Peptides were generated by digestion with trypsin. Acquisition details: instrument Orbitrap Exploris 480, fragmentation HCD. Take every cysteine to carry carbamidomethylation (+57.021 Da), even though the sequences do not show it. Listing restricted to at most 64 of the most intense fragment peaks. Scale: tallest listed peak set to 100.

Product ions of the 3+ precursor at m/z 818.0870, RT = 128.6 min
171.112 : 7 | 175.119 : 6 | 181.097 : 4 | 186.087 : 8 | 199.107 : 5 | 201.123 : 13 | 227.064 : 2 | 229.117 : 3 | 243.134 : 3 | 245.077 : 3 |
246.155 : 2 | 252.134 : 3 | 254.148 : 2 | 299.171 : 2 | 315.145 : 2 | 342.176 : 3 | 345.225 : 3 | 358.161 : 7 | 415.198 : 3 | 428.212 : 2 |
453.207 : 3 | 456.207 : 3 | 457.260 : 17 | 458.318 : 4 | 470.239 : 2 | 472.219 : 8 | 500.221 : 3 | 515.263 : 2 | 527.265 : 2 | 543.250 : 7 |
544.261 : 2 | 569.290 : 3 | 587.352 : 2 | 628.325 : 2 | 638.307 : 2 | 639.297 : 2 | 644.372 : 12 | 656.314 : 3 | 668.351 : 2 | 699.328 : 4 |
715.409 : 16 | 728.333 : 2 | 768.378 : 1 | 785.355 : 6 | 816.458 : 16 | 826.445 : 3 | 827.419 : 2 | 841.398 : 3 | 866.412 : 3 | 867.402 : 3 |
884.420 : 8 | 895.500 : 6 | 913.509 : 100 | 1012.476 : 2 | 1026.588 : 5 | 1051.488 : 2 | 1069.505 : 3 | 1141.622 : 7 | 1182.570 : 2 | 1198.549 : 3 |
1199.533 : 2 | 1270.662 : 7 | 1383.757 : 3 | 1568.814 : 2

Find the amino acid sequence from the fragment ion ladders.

The precursor ion at m/z 818.0870 carries charge 3+, so its neutral mass is 2451.239 Da.

The y-ion series, read from the C-terminus, with a start of 19.018 (water plus a proton):
y1 175.119: +156.101 = R
y2 246.155: +71.036 = A
y3 345.225: +99.070 = V
y5 587.352: +242.127 = a gap that fits E + L/I, or K + N (order open)
y6 644.372: +57.020 = G
y7 715.409: +71.037 = A
y8 816.458: +101.049 = T
y9 913.509: +97.051 = P
y10 1026.588: +113.079 = L/I
y11 1141.622: +115.034 = D
y12 1270.662: +129.040 = E
y13 1383.757: +113.095 = L/I
MH+ - last y ion: 1068.49 = a gap of unknown composition

We read the b series from the N-terminus, starting from a proton (1.007):
b2 229.117: +228.110 = a gap that fits D + L/I, or E + V, or M + P (order open)
b3 415.198: +186.081 = W
b4 472.219: +57.021 = G
b5 543.250: +71.031 = A
b7 728.333: +185.083 = a gap that fits A + N, or G + Q (order open)
b8 785.355: +57.022 = G
b9 884.420: +99.065 = V
b11 1069.505: +185.085 = a gap that fits A + N, or G + Q (order open)
b12 1182.570: +113.065 = L/I

That gives [228.110 Da]WGA[185.083 Da]GV[185.085 Da]LEDLPTAG[242.127 Da]VAR; these steps do not settle the rest. Mass does not tell L from I, so L stands for either.

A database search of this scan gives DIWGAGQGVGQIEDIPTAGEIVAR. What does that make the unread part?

228.110 = DI (calculated 228.111)
185.083 = GQ (calculated 185.080)
185.085 = GQ (calculated 185.080)
242.127 = EI (calculated 242.127)
Total: 2451.239 Da calculated, 2451.239 Da from the precursor.

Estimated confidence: 99%
Peak identities:
- 913.509: y9
- 457.260: y9^2
- 816.458: y8
- 715.409: y7
- 201.123: a2
- 644.372: y6
- 186.087: int GQ
- 472.219: b4
- 884.420: b9
- 1270.662: y12
- 358.161: int IED
- 543.250: b5
- 1141.622: y11
- 171.112: int VA
- 785.355: b8
- 895.500: y9-18
- 175.119: y1
- 199.107: int PT
- 1026.588: y10
- 181.097: int PT-18
- 866.412: b9-18
- 229.117: b2
- 867.402: b9-17
- 1069.505: b11
- 245.077: int ED
- 569.290: int PTAGEI
- 243.134: int IE
- 415.198: b3
- 345.225: y3
- 456.207: int PTAGE
- 342.176: int GQGV
- 1383.757: y13
- 728.333: b7
- 515.263: a5
- 299.171: int GQI
- 246.155: y2
- 315.145: int WGA
- 587.352: y5
- 428.212: int GQIE
- 1051.488: b11-18
- 227.064: int ED-18
- 1182.570: b12
- 1568.814: y15